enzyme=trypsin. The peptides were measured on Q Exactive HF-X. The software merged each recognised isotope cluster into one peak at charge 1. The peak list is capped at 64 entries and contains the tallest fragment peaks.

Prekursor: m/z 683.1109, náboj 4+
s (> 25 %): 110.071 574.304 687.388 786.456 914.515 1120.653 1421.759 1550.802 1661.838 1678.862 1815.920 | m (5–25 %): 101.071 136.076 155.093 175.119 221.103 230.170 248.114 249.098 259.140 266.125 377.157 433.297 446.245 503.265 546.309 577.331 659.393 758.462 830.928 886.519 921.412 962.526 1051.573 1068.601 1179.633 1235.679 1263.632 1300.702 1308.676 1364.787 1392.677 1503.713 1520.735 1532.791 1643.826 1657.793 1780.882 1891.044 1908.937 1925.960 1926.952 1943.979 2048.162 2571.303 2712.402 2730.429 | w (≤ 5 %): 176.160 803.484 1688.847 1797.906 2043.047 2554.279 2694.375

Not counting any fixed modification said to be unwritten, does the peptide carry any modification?
Yes. Modification(s): a TMT 6/10/11-plex tag on the N-terminus and a TMT 6/10/11-plex tag on K14.

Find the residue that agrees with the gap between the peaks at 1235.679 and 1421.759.
The interval measures 186.080 and matches tryptophan (W), residue mass 186.079.

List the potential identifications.
1. [+229.1629]-TDGALVQHQEWDGK[+229.1629]ESTITR (almost certain)

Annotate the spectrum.
101.071 imm. Q, 110.071 imm. H, 175.119 y1, 230.170 cleaved tag, 259.140 y2-17, 266.125 int(QH), 446.245 b2, 503.265 b3, 546.309 a4, 574.304 b4, 577.331 y5, 659.393 a5, 687.388 b5, 758.462 a6, 786.456 b6, 830.928 y12-18(2+), 886.519 a7, 914.515 b7, 1051.573 b8, 1120.653 y8, 1179.633 b9, 1235.679 y9, 1308.676 b10, 1421.759 y10, 1532.791 y11-18, 1550.802 y11, 1661.838 y12-17, 1678.862 y12, 1797.906 y13-18, 1815.920 y13, 1925.960 y14-18, 1926.952 y14-17, 1943.979 y14, 2043.047 y15

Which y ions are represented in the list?
y1, y5, y8, y9, y10, y11, y12, y13, y14 and y15.

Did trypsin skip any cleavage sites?
Missed cleavages: 1; C-terminal to K14.

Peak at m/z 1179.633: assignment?
That peak, m/z 1179.633, is b9: the first 9 residues (TDGALVQHQ), charge 1+.

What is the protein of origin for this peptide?
Fatty acid-binding protein 5 (FABP5, Q01469), residues 90 to 109; the same sequence is also encoded elsewhere (other genes: 1).